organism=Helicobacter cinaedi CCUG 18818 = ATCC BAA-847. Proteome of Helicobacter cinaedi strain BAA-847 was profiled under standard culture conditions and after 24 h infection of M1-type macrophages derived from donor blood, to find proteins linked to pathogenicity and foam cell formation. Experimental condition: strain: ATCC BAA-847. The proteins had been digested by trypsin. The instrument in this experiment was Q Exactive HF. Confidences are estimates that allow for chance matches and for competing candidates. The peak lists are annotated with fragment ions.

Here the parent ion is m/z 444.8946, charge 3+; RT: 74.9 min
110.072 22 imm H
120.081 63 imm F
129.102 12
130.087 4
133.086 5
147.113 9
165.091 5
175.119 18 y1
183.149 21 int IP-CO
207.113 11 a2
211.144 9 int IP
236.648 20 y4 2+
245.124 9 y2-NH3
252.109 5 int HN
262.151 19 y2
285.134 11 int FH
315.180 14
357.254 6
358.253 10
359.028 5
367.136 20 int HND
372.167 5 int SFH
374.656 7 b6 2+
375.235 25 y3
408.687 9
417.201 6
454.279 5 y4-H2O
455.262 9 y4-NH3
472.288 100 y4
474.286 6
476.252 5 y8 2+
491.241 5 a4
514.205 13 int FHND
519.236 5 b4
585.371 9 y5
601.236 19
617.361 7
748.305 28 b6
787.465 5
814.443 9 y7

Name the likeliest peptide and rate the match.
1) FSFHNDIPISR (prob. 0.99)

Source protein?
Homoserine kinase (thrB, A0AAI8MLB2), residues 77 to 87.

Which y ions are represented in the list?
y1, y2, y3, y4, y5, y7 and y8.